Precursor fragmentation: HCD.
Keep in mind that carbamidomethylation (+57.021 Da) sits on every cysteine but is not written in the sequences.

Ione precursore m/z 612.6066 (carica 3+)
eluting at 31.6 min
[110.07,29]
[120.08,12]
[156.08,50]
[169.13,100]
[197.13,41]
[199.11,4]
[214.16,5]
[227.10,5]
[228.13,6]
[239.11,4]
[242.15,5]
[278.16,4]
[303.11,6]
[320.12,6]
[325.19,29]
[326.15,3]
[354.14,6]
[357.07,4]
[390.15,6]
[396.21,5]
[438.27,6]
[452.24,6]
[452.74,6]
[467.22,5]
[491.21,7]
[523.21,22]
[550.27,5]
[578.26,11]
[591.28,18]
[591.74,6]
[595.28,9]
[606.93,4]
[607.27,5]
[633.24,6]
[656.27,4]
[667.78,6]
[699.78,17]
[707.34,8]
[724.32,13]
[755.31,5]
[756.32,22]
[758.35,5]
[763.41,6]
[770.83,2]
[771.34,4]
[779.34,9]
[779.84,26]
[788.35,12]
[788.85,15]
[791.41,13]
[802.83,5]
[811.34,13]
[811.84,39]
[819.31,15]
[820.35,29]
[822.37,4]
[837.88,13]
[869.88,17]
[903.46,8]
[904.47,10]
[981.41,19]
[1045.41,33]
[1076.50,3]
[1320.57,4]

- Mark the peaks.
  y1 at 156.08; y2 at 303.11; y3 at 390.15; y5 at 633.24; y6 at 819.31; y8 at 1045.41; y8²⁺ at 523.21; y9²⁺ at 591.74; y10²⁺ at 656.27; y11²⁺ at 699.78; y12²⁺ at 756.32; y13²⁺ at 820.35; y14²⁺ at 869.88; b2 at 197.13; b3 at 325.19; b4 at 438.27; b7 at 791.41; b7²⁺ at 396.21; y2-CH4SO at 239.11; y6-CH4SO at 755.31; y8-CH4SO at 981.41; y8-CH4SO²⁺ at 491.21; y11-CH4SO²⁺ at 667.78; y12-CH4SO²⁺ at 724.32; y13-CH4SO²⁺ at 788.35; y13-H2O²⁺ at 811.34; y13-NH3²⁺ at 811.84; y14-CH4SO²⁺ at 837.88; b13-H2O²⁺ at 758.35; a2 at 169.13; a7 at 763.41; precursor-CH4SO³⁺ at 591.28; precursor-NH3³⁺ at 606.93; internal PE-CO at 199.11; internal QL-CO at 214.16; internal PE at 227.10; internal VQ at 228.13; internal QL at 242.15; internal SEH at 354.14; internal LSEH at 467.22; Imm-H at 110.07; precursor-NH3³⁺ M+1 at 607.27; y13-CH4SO²⁺ M+1 at 788.85

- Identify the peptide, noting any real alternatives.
  PVQLSEHPEWNESM[Oxidation]H (prob. 0.99)

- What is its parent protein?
  Soluble calcium-activated nucleotidase 1 (CANT1, Q8WVQ1), residues 2 to 16.

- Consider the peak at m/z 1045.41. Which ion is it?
  Assignment for m/z 1045.41: y8, i.e. the last 8 residues (PEWNESMH), charge 1+.